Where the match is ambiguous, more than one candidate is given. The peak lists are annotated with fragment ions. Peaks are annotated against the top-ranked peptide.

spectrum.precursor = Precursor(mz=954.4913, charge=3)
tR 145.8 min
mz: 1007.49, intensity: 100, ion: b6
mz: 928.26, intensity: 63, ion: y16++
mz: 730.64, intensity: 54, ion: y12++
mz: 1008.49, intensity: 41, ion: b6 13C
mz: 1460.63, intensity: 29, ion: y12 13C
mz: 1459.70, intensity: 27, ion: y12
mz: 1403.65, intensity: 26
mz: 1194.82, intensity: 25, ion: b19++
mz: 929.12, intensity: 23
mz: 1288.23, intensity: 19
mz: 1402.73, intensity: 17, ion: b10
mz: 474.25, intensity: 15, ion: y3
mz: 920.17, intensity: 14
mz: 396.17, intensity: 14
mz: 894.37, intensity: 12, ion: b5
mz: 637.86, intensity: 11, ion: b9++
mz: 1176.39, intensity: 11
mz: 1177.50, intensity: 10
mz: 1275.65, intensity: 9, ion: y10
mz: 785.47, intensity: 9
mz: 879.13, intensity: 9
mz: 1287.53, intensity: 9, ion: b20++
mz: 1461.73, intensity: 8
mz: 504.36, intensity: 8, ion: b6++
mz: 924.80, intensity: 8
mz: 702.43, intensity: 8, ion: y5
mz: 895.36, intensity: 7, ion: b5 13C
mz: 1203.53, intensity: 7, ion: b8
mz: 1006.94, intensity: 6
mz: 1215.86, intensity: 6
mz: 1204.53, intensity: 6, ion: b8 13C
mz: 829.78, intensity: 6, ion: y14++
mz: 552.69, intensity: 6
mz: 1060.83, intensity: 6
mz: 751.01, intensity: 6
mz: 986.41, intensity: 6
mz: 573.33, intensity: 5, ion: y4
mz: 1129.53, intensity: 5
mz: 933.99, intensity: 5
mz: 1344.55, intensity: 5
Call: [TMTpro]-QNSEMIPVAQPSVMDDIEVWLR (90%)
Chemical formula: C119[13C]7H202N30[15N]2O39S2; Explained intensity: 70%; From protein: TOM1-like protein 2 (Tom1l2, Q5SRX1); Residues: 422-443; Taxon: Mus musculus; Stretches of unproven order: Q1-M5, P7-V8, P11-S12, V13-I17, L21-R22

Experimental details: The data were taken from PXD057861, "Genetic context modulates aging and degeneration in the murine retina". The origin of the sample is Mus musculus. Experimental condition: material: retina; mixed conditions: nine mouse strains at 4, 12 and 18 months, both sexes, plus pooled carrier channel. Protein cleavage by trypsin. For these measurements the instrument was Orbitrap Eclipse and fragmentation was done by CID. Fragment tolerance: 0.5 m/z.